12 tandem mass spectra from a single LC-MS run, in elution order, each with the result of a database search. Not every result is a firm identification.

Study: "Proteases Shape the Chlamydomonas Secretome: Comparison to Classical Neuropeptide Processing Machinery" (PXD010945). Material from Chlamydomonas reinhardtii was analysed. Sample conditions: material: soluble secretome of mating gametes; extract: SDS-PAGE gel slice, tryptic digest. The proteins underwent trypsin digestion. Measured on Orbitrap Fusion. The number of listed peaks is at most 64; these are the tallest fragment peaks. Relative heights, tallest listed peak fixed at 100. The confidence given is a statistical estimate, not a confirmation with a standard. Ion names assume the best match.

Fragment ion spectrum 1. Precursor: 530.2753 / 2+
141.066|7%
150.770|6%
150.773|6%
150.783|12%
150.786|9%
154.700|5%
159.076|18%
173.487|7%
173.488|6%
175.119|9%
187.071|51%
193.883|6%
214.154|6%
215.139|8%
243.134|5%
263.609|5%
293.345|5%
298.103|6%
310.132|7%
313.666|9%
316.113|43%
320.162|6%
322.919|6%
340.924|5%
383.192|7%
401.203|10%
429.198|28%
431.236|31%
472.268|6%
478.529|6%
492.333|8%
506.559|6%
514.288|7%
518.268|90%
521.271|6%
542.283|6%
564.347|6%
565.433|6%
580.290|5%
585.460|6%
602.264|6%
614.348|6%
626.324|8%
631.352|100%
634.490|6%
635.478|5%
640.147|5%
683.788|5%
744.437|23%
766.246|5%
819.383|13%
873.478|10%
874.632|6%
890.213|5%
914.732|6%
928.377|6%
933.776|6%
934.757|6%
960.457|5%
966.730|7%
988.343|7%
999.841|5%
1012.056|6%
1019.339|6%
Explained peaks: 159.076: a2, 175.119: y1, 187.071: b2, 215.139: int. EI-CO, 243.134: int. EI, 298.103: b3-H2O, 316.113: b3, 401.203: a4, 429.198: b4, 431.236: y4, 514.288: a5, 518.268: y5, 521.271: prec-H2O++, 542.283: b5, 631.352: y6, 744.437: y7, 873.478: y8
Proposed sequence: GEEIISGAQR
ID confidence: 0.99
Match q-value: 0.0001

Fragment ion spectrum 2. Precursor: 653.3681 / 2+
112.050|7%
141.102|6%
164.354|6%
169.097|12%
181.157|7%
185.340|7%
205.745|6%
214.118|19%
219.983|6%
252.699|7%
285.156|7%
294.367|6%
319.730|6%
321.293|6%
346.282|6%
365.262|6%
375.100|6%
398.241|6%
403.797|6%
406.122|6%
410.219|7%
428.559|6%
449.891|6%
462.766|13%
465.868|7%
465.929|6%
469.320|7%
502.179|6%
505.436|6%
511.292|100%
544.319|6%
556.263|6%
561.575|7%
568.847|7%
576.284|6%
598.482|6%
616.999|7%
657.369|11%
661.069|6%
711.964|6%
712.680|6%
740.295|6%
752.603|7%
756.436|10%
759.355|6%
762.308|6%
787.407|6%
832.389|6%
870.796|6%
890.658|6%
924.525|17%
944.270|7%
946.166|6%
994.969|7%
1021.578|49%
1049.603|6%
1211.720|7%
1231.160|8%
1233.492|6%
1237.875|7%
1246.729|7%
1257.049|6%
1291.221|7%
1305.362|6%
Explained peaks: no ion series assigned
Proposed sequence: no confident match

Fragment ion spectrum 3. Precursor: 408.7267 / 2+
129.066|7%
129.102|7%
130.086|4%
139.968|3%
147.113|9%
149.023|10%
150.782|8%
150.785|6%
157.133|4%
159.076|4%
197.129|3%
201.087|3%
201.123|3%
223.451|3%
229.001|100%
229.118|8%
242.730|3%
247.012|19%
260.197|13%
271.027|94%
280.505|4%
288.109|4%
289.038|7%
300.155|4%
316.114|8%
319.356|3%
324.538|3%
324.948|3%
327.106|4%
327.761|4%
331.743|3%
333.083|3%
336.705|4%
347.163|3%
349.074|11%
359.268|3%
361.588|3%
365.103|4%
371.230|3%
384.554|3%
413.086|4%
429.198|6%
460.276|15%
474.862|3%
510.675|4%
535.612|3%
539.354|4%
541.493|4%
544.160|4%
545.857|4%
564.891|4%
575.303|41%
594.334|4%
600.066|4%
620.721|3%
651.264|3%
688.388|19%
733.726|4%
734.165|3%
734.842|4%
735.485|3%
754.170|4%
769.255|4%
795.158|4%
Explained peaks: 129.066: b2, 129.102: y1-H2O, 130.086: y1-NH3, 147.113: y1, 260.197: y2, 300.155: int. ALD, 316.114: int. DAE, 371.230: y3-H2O, 429.198: int. LDAE, 460.276: y4, 575.303: y5, 688.388: y6
Proposed sequence: GALDAELK
ID confidence: 0.85
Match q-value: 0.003

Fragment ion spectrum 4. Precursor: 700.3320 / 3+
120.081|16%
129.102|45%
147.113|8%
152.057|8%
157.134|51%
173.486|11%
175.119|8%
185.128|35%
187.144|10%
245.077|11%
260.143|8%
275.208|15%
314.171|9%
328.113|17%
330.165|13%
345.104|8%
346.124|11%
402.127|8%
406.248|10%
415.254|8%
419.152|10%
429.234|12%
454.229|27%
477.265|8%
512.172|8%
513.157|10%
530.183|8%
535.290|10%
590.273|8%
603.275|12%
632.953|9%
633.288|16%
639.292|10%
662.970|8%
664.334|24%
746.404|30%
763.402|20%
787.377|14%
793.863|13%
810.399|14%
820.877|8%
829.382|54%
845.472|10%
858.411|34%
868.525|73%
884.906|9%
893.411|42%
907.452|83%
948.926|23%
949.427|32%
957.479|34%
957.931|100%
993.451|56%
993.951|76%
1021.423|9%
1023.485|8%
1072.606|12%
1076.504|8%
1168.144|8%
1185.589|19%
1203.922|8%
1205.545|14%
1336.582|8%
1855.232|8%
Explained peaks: 129.102: y1-H2O, 147.113: y1, 157.134: a2, 185.128: b2, 245.077: int. DE, 260.143: int. MK, 275.208: y2, 314.171: b3, 406.248: y3, 535.290: y4, 603.275: b10++, 664.334: y5, 763.402: y6, 793.863: y12++, 829.382: y13++, 884.906: y14-NH3++, 893.411: y14++, 948.926: y15-H2O++, 949.427: y15-NH3++, 957.931: y15++, 993.451: y16++, 993.951: y16++ isotope, 1023.485: y8, 1076.504: b9, 1205.545: b10, 1336.582: b11
Proposed sequence: LAEQAERYDEMVEEMKK
ID confidence: 0.99
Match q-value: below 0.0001

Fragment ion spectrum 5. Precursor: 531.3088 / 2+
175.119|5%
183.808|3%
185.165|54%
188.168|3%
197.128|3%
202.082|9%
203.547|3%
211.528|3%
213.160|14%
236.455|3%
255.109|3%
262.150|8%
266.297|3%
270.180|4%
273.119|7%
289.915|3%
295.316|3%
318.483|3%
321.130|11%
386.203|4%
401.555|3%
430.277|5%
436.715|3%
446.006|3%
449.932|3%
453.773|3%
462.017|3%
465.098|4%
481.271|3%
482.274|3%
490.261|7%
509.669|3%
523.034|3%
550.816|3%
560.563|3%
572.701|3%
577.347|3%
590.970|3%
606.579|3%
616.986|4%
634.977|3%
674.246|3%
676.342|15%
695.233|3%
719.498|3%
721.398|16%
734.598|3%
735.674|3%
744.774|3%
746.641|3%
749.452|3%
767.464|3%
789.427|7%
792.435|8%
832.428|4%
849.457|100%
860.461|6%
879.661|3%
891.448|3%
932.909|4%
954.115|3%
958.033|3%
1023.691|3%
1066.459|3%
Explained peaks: 175.119: y1, 185.165: a2, 213.160: b2, 270.180: b3, 273.119: int. GAGS, 430.277: y4, 577.347: y5, 721.398: y7, 792.435: y8, 832.428: y9-NH3, 849.457: y9
Proposed sequence: VIGAGSFGVVR
ID confidence: 0.99
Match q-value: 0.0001

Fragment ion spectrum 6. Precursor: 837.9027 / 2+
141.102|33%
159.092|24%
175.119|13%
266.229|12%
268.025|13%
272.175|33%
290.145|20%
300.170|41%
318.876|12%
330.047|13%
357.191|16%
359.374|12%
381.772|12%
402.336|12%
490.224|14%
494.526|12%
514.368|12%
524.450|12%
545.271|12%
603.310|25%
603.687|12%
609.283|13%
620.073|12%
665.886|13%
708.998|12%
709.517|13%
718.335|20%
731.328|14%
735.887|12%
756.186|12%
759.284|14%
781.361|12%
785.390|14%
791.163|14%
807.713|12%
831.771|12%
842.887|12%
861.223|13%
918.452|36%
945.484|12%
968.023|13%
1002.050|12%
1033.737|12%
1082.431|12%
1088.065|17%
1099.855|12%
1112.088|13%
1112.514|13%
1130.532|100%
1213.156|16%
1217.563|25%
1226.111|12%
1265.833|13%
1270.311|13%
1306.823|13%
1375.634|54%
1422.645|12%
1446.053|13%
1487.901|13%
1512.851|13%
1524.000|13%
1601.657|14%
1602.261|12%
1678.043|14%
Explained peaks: 159.092: imm W, 175.119: y1, 272.175: a2, 290.145: y2, 300.170: b2, 357.191: b3, 490.224: y4, 545.271: b5, 603.310: y5, 609.283: y11++, 718.335: y6, 781.361: y14++, 918.452: y8, 1112.514: y10-H2O, 1130.532: y10, 1217.563: y11, 1375.634: y13
Proposed sequence: IWGTSPDSIDIAEDR
ID confidence: 0.99
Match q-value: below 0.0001

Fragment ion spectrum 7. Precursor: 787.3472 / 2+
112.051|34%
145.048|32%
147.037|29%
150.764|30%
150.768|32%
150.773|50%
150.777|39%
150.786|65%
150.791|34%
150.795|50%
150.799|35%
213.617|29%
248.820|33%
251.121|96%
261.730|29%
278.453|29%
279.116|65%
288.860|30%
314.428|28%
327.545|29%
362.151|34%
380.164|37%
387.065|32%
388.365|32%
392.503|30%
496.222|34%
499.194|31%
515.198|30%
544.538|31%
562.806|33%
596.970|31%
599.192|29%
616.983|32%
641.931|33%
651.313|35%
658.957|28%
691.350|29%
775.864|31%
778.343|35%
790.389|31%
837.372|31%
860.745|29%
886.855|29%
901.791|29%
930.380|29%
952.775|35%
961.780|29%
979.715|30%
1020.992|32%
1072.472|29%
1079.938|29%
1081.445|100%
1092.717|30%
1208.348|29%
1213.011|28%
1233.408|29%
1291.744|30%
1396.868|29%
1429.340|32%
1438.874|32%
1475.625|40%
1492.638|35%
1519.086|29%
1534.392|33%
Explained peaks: 251.121: a2, 279.116: b2, 362.151: b3-H2O, 380.164: b3, 651.313: y5, 778.343: prec-H2O++, 837.372: y7, 1081.445: y9
Proposed sequence: MFTLDEADEM[Oxidation]LSR
ID confidence: 0.90
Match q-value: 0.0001

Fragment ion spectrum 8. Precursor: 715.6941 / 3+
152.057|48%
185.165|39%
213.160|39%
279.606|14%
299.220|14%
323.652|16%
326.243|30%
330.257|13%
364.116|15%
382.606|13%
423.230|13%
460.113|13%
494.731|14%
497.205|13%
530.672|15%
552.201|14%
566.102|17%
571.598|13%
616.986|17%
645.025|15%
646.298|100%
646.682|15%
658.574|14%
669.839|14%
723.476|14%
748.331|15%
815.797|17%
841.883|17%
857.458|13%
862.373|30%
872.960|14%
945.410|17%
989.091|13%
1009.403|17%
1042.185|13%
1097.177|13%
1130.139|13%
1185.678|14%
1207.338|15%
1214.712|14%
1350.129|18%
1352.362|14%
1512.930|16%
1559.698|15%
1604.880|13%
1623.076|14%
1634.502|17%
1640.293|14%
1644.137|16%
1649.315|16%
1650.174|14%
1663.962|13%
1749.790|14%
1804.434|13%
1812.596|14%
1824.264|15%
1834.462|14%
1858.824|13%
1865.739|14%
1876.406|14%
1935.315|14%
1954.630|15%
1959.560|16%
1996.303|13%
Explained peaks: 185.165: a2, 213.160: b2, 323.652: y6++, 326.243: b3, 364.116: int. M[Oxidation]TD, 646.298: y6, 862.373: y8, 945.410: y9-CH4SO, 1009.403: y9
Proposed sequence: VILLNSNPATIM[Oxidation]TDPGMADR
ID confidence: 0.90
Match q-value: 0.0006

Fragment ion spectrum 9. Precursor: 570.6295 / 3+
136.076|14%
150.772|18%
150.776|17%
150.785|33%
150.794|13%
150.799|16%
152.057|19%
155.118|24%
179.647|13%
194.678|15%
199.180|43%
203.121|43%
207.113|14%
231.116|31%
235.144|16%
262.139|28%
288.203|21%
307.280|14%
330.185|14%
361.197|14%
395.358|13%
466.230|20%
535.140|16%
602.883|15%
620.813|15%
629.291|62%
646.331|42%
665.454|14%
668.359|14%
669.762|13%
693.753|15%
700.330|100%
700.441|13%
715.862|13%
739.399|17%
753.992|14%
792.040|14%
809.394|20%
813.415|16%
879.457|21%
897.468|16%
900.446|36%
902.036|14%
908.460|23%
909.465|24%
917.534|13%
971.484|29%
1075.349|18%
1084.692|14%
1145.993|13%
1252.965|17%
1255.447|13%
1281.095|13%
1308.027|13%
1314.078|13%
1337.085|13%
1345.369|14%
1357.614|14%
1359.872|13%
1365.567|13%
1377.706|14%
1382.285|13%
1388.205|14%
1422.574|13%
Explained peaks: 136.076: imm Y, 199.180: a2, 262.139: y2, 466.230: y4, 620.813: y12++, 629.291: y5, 668.359: b6, 700.330: y6, 739.399: b7, 813.415: y7, 879.457: b9-H2O, 897.468: b9, 900.446: y8, 971.484: y9
Proposed sequence: IINEPTAASLAYGFDK
ID confidence: 0.99
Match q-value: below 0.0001

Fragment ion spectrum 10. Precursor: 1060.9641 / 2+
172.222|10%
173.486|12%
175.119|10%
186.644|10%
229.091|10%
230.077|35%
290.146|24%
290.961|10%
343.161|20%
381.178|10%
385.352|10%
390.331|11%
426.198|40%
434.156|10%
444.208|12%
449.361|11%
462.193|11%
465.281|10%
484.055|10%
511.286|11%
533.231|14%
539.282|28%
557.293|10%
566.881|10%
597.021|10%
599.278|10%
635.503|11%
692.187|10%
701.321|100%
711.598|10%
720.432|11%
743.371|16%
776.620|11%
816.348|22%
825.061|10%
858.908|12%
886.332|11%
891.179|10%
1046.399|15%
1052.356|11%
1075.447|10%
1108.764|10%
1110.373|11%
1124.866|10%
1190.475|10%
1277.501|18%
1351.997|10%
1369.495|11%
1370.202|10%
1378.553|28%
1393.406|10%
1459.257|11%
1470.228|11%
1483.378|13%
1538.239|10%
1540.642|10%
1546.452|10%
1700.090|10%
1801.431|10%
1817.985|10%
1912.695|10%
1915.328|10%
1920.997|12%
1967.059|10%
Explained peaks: 175.119: y1, 230.077: b2, 290.146: y2, 343.161: b3, 426.198: b4-H2O, 444.208: b4, 462.193: y4, 533.231: y5, 539.282: b5-H2O, 557.293: b5, 701.321: y7, 743.371: b6, 816.348: y8, 1075.447: y10, 1190.475: y11, 1277.501: y12, 1378.553: y13
Proposed sequence: DNLTLWTSDMQDPAAGDDR
ID confidence: 0.99
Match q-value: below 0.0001

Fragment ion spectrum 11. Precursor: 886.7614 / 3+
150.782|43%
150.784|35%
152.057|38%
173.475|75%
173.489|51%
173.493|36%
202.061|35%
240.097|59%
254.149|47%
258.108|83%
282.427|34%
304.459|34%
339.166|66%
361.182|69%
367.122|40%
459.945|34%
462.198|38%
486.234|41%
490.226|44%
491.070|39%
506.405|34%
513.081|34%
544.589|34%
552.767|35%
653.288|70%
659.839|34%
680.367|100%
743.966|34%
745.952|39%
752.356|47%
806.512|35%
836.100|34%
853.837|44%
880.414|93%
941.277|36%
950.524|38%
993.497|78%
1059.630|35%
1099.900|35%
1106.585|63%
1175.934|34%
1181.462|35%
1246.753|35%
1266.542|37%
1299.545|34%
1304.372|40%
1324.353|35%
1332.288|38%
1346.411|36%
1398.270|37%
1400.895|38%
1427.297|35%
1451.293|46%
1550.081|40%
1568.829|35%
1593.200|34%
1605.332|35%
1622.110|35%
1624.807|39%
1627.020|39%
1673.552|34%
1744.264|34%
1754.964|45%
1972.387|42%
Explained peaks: 240.097: b2-H2O, 254.149: int. PGV, 258.108: b2, 339.166: b3-H2O, 361.182: y3, 486.234: b4-H2O, 490.226: y4, 653.288: y5, 680.367: y12++, 752.356: y6, 880.414: y7, 993.497: y8, 1106.585: y9, 1299.545: b11
Proposed sequence: EQVFSTYSDNQPGVLIQVYEGER
ID confidence: 0.90
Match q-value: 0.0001

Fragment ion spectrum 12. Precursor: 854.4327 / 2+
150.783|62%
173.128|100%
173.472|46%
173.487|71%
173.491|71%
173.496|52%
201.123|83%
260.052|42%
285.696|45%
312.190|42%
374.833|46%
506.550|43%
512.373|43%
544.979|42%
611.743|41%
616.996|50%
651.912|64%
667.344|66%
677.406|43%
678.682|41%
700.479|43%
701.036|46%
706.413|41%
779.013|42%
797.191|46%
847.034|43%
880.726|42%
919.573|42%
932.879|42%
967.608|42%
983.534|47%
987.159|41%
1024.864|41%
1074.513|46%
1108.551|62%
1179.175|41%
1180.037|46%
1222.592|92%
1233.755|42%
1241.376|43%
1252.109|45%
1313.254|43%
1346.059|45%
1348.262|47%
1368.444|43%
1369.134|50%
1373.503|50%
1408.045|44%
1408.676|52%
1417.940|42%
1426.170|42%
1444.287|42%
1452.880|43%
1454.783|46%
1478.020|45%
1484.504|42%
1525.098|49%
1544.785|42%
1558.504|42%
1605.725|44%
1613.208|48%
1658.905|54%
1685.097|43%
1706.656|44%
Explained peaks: 173.128: a2, 201.123: b2, 667.344: y5, 1108.551: y10, 1222.592: y11, 1408.676: y12
Proposed sequence: TVVWNGPMGVFEFPK
ID confidence: 0.90
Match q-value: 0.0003